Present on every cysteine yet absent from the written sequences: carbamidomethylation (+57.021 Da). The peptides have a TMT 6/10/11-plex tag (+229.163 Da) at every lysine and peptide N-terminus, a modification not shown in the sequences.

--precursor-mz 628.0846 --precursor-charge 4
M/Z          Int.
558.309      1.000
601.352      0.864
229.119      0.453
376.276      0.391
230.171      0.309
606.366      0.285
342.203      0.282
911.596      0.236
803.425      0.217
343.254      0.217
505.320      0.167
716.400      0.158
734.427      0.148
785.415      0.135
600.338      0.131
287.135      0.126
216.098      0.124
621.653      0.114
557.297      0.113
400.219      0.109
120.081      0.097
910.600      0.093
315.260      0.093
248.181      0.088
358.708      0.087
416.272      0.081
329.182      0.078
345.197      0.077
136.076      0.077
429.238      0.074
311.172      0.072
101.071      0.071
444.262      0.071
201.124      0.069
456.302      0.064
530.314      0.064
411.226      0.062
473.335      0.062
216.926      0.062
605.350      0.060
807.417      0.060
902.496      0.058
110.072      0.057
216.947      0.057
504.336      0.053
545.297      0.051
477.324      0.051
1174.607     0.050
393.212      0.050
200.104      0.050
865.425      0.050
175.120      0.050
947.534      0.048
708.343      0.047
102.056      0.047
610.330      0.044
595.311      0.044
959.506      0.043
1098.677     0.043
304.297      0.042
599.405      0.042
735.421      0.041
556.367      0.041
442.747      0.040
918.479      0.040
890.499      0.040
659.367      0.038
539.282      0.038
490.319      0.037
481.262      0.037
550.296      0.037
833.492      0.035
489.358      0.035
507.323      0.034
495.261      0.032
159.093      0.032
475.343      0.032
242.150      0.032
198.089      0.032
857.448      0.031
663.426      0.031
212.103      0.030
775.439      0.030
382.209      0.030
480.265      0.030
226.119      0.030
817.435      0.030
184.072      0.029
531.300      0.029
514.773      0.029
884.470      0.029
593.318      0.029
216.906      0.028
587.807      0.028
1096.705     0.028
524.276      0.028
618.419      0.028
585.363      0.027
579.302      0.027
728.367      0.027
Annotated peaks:
y1 +K	376.28
y2 +E	505.32
y3 +T	606.37
y4 +Q	734.43
y5 +V	833.49
y7 +GG	947.53
b2 +SV	416.27
b4 +WG	659.37
b5 +G	716.40
b6 +S	803.43
b7 +V	902.50
b8 +G	959.51
b11 +SAG	1174.61
y4-H2O++	358.71
y8-NH3++	539.28
b6-H2O	785.42
b7-H2O	884.47
GSA-H2O internal	198.09
GSA internal	216.10
AGL internal	242.15
VQT-H2O internal	311.17
VQT internal	329.18
immonium Q	101.07
immonium E	102.06
immonium W	159.09
cleaved tag	230.17
Peptide matches:
1. SVWGGSVGSAGLAGM[Oxidation]GGVQTEK (99%)
Monoisotopic mass: 2508.3048 Da
Bonds covered: 13 of 21
From protein: Keratin, type I cytoskeletal 18 (Krt18, Q5BJY9)
Position in protein: 52-73
Organism: Rattus norvegicus
Measured neutral mass: 2508.309 Da
Order not shown by the fragments: S1-V2, W3-G4, S9-G11, L12-M15

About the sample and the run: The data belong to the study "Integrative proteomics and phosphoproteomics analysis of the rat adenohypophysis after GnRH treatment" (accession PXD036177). This sample is of Rattus norvegicus origin. The sample: material: adenohypophysis; multiplexed conditions: negative control and GnRH (gonadorelin) treated. Proteins were cut into peptides with trypsin. Setup: Q Exactive HF, HCD.